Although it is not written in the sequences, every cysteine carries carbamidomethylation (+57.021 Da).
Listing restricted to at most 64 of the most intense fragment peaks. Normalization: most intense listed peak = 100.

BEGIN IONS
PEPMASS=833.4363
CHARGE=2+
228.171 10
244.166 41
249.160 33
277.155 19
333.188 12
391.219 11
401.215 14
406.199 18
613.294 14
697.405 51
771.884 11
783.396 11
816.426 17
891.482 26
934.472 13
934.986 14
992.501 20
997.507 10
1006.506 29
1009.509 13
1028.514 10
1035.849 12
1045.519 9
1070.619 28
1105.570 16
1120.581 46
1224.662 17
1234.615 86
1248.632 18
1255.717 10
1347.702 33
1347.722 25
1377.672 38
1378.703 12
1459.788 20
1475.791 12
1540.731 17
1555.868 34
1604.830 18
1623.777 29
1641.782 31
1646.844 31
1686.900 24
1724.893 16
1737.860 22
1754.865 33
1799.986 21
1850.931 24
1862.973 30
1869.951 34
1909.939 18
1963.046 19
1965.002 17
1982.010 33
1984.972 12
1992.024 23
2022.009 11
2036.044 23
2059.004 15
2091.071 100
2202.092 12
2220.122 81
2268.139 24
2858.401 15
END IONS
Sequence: MPNVLSLQGIPDPER
Estimated confidence: strong, 90%
Other possibilities: none
Mods: none
Formula: C72H120N20O23S
Precursor error: +1.5 ppm
Share of listed intensity explained: 5%
Observed mass: 1664.858 Da
Order taken from the database: M1-V4, L5-Q8, G9-I10, P11-D12, P13-R15
Annotated peaks: 401.22 y(3) | 613.29 y(5) | 783.40 y(7) | 1224.66 y(11) | 1248.63 b(12)-NH3

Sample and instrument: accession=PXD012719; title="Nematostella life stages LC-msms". Sampled organism(s): Nematostella vectensis. The enzyme used for digestion was trypsin. The measurements were made on Q Exactive. Where isotope peaks gave a fragment's charge, it was converted to its singly charged m/z.